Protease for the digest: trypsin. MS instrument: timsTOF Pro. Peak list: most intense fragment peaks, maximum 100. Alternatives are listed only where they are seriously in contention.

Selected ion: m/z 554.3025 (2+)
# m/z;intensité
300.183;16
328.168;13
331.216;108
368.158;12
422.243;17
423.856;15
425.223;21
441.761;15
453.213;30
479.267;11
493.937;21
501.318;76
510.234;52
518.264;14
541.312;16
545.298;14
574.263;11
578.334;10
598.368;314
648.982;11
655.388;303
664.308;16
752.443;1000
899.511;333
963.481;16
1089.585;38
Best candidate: [Gln->pyro-Glu]-QPFPGPGLGVR, 99%
Modifications: cyclisation to pyroglutamate on the N-terminus; Matched intensity: 87%; Backbone bonds with an ion: 6 of 10; Measured neutral mass: 1106.590 Da; Residues the ladder does not order: Q1-P2, L8-R11
Peak annotations: 752.443 [y(8)]; 899.511 [y(9)]; 598.368 [y(6)]; 655.388 [y(7)]; 501.318 [y(5)]; 510.234 [b(5)]; 453.213 [b(4)]; 422.243 [PGPGL internal]; 664.308 [b(7)]; 545.298 [precursor-H2O²⁺]; 328.168 [a(3)]